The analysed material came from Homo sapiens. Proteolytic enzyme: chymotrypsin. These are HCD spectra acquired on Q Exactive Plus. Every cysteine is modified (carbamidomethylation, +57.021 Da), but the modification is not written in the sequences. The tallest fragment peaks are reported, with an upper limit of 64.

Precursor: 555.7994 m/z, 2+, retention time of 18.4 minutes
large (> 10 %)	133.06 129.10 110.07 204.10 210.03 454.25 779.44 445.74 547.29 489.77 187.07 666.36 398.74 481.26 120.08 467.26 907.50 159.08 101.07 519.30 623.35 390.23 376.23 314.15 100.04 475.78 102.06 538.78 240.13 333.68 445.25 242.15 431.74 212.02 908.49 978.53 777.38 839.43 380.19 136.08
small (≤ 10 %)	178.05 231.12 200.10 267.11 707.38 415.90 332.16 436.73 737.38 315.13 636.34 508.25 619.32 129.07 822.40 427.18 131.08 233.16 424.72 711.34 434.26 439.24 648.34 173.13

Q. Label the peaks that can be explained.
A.
* 133.06 = y1
* 110.07 = imm H
* 204.10 = y2
* 454.25 = b8++
* 779.44 = b7
* 445.74 = b8-NH3++
* 547.29 = p-NH3++
* 489.77 = b9++
* 187.07 = y2-NH3
* 666.36 = b6
* 481.26 = b9-NH3++
* 907.50 = b8
* 159.08 = b2
* 101.07 = imm Q
* 519.30 = b5-H2O
* 390.23 = b7++
* 314.15 = y3-H2O
* 102.06 = imm E
* 333.68 = b6++
* 242.15 = internal LQ
* 978.53 = b9
* 380.19 = internal HEL
* 200.10 = internal QA
* 267.11 = internal HE
* 332.16 = y3
* 315.13 = y3-NH3
* 508.25 = internal HELQ
* 822.40 = y7-NH3
* 131.08 = a2
* 711.34 = y6
* 648.34 = b6-H2O

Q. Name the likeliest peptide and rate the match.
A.
#1 TGIKHELQAN (0.99)

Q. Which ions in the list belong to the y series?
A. y1, y2, y3 and y6.

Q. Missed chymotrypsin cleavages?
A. Count: 1. Location: after L7.

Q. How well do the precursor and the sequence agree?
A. +1.2 ppm, based on a calculated m/z of 555.7987.

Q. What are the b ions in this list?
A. b2, b6, b7, b8 and b9.